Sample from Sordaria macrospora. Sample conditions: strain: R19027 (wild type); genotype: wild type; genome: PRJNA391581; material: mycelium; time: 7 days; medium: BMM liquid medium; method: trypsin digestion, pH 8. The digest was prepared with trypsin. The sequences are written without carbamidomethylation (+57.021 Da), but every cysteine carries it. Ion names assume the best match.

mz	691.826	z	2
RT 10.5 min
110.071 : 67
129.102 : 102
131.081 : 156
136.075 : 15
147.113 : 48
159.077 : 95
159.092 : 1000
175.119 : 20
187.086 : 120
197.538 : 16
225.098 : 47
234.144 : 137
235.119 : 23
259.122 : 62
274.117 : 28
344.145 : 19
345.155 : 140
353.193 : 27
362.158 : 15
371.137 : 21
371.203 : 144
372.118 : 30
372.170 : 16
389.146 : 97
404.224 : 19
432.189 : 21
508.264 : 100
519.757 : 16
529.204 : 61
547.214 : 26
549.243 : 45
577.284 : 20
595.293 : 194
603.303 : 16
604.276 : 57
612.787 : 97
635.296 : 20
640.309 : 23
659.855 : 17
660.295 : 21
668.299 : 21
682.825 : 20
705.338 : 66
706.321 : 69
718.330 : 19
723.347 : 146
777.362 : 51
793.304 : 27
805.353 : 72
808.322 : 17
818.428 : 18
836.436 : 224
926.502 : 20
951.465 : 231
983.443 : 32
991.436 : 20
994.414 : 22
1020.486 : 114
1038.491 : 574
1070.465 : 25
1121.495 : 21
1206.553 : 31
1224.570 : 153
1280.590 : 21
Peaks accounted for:
147.11  y(1) +K
234.14  y(2) +S
371.20  y(3) +H
508.26  y(4) +H
595.29  y(5) +S
723.35  y(6) +Q
836.44  y(7) +L
951.47  y(8) +D
1038.49  y(9) +S
519.76  y(9)++
1224.57  y(10) +W
612.79  y(10)++
159.08  b(2) +SA
345.16  b(3) +W
432.19  b(4) +S
547.21  b(5) +D
660.30  b(6) +L
129.10  y(1)-H2O
353.19  y(3)-H2O
577.28  y(5)-H2O
705.34  y(6)-H2O
706.32  y(6)-NH3
818.43  y(7)-H2O
1020.49  y(9)-H2O
1206.55  y(10)-H2O
604.28  y(10)-NH3++
529.20  b(5)-H2O
131.08  a(2)
682.83  parent-H2O++
225.10  int SH
274.12  int WS
344.15  int SHH-H2O
362.16  int SHH
389.15  int WSD
110.07  immonium H
159.09  immonium W
Assignment: SAWSDLQSHHSK
Confidence in the match: 0.99
Also possible: nothing close
Theoretical neutral mass: 1381.6375 Da
Share of listed intensity explained: 84%
Bonds covered: 10 of 11
Organism: Sordaria macrospora
Observed mass: 1381.637 Da
Termini: one end was not made by the enzyme